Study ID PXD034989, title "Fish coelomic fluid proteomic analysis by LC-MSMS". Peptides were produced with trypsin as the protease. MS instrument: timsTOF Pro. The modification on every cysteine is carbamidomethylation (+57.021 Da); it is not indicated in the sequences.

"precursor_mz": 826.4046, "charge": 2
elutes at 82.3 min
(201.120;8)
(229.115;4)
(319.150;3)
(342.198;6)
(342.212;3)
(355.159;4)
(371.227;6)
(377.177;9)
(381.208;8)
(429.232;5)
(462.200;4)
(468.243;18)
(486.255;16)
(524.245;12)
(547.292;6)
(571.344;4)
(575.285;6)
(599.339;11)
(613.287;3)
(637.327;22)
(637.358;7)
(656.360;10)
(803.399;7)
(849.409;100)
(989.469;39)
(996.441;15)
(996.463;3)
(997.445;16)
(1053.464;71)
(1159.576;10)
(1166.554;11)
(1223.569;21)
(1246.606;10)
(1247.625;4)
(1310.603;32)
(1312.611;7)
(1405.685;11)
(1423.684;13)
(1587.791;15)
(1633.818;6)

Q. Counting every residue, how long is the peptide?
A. Peptide length = 15 residues.

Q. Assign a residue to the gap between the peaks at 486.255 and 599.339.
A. The residue matching the gap of 113.084 is leucine or isoleucine (L/I), residue mass 113.084.

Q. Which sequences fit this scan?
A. DILSGIGM(+15.99)PDIFSDR (very high, 99%)

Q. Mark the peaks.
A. 849.409 is y7; 1053.464 is y9; 989.469 is y9-64; 1310.603 is y12; 637.327 is y5; 1223.569 is y11; 468.243 is b5-18; 486.255 is b5; 997.445 is y8 M+1; 996.441 is y8; 1423.684 is y13; 524.245 is y4; 1166.554 is y10; 1405.685 is y13-18; 599.339 is b6; 1159.576 is y11-64; 1246.606 is y12-64; 656.360 is b7; 377.177 is y3; 201.120 is a2; 803.399 is b8; 371.227 is int ILSG; 342.198 is b3; 429.232 is b4; 229.115 is b2; 571.344 is a6

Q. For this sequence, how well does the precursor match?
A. The theoretical value, m/z 826.4034, yields a relative error of +1.4 ppm.

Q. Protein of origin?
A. Thyroxine-binding globulin (A0A8C7RAU0, Oncorhynchus mykiss), residues 401 to 415 (not unique: other genes encoding it, 3).

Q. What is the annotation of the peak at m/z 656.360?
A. For m/z 656.360, the assignment is b7: the first 7 residues (DILSGIG), charge 1+.